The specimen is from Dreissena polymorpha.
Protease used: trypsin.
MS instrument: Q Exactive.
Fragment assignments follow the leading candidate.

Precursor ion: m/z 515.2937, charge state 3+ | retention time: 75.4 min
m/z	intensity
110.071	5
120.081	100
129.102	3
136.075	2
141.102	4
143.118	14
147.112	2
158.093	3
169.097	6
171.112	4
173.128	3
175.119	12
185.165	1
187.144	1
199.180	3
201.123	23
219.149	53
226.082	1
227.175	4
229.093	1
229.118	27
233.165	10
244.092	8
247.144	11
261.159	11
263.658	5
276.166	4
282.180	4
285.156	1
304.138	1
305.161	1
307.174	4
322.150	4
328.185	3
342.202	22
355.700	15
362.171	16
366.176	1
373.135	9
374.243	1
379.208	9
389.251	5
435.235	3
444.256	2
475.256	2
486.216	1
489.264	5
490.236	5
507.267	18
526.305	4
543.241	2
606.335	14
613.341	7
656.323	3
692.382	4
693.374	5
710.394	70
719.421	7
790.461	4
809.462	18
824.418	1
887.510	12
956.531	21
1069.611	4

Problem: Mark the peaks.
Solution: 175.119 [y(1) +R] | 276.166 [y(2) +T] | 389.251 [y(3) +I] | 526.305 [y(4) +H] | 263.658 [y(4)^2] | 613.341 [y(5) +S] | 307.174 [y(5)^2] | 710.394 [y(6) +P] | 355.700 [y(6)^2] | 809.462 [y(7) +V] | 956.531 [y(8) +F] | 1069.611 [y(9) +L] | 247.144 [b(2) +FV] | 362.171 [b(3) +D] | 475.256 [b(4) +L] | 158.093 [y(1)-NH3] | 692.382 [y(6)-H2O] | 693.374 [y(6)-NH3] | 219.149 [a(2)] | 199.180 [int LL-CO] | 201.123 [int DL-CO] | 227.175 [int LL] | 229.118 [int DL] | 233.165 [int LF-CO] | 261.159 [int LF] | 304.138 [int PSH-H2O] | 322.150 [int PSH] | 328.185 [int VDL] | 342.202 [int DLL] | 374.243 [int LLF] | 435.235 [int PSHI] | 110.071 [Imm-H] | 120.081 [Imm-F]

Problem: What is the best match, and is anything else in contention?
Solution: FVDLLFVPSHITR
ID confidence: 99%

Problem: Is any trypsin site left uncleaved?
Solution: Missed sites: 0.

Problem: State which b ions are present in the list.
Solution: b2, b3 and b4.

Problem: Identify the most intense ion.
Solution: At m/z 120.081: Imm-F, corresponding to the immonium ion of phenylalanine.

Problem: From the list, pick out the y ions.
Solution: y1, y2, y3, y4, y5, y6, y7, y8 and y9.